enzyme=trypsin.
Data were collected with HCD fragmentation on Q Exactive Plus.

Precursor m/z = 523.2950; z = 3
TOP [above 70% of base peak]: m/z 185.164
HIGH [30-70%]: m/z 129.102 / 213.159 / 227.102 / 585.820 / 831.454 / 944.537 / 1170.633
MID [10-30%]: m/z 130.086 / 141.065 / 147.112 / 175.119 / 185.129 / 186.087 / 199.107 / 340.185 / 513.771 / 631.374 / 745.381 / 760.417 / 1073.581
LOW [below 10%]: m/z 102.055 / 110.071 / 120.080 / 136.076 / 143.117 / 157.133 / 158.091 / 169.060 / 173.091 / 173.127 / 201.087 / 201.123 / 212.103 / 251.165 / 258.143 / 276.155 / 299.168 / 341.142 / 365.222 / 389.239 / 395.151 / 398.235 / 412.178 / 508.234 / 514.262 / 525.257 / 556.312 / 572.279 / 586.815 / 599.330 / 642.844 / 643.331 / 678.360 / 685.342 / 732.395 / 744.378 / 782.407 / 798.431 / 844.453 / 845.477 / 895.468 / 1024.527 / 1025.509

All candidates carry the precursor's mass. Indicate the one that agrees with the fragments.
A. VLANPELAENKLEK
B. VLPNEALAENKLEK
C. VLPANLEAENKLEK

Option A, VLANPELAENKLEK.

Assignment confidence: secure, 99%
Assignments: 147.112 y1, 276.155 y2, 389.239 y3, 631.374 y5, 760.417 y6, 831.454 y7, 944.537 y8, 1073.581 y9, 1170.633 y10, 585.820 y10++, 642.844 y11++, 678.360 y12++, 213.159 b2, 398.235 b4, 129.102 y1-H2O, 130.086 y1-NH3, 258.143 y2-H2O, 185.164 a2, 157.133 internal-LA-CO, 158.091 internal-AN-CO, 173.091 internal-AE-CO, 185.129 internal-LA, 186.087 internal-AN, 199.107 internal-PE-CO, 201.087 internal-AE, 212.103 internal-NP, 227.102 internal-PE, 340.185 internal-PEL, 341.142 internal-NPE, 102.055 immonium E